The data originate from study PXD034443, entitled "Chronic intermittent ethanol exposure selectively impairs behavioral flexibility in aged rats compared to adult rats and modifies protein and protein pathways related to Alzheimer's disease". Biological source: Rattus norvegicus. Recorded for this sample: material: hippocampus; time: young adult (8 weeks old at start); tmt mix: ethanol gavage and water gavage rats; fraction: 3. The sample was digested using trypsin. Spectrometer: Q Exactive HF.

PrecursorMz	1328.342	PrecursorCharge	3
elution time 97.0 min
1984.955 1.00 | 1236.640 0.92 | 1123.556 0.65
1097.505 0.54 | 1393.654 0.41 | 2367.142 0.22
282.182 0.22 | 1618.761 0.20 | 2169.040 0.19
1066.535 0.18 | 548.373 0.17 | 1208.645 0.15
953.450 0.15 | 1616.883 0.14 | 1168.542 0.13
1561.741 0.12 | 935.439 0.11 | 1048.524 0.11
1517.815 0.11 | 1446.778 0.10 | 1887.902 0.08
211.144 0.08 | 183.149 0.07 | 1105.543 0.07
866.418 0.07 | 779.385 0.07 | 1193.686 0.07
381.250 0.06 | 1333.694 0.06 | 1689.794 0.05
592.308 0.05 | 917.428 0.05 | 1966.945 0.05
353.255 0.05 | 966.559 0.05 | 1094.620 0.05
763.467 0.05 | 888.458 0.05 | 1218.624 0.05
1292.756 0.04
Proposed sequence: (tmtpro)-ENSGSSSIGIPIAVPTPSPPTAGPAPGAAPGSQYGTMTR
How sure: 99%
Bond coverage: 19 of 38 | Protein match: Abl-interactor 1 (Abi1, A0A8L2UQ93) | Neutral mass: 3982.004 Da
Ion assignments: y21 1984.955, b10 1236.640, b9 1123.556, y10 1097.505, y14 1393.654, y25 2367.142, internal-PIA 282.182, y17 1618.761, y23 2169.040, b8 1066.535, a10 1208.645, b7 953.450, b14 1616.883, y11 1168.542, y16 1561.741, b7-H2O 935.439, b8-H2O 1048.524, b13 1517.815, b12 1446.778, y20 1887.902, internal-IP 211.144, internal-IP-CO 183.149, b9-H2O 1105.543, b6 866.418, b5 779.385, internal-IGIP 381.250, b11 1333.694, y18 1689.794, y21-H2O 1966.945, b10-H2O 1218.624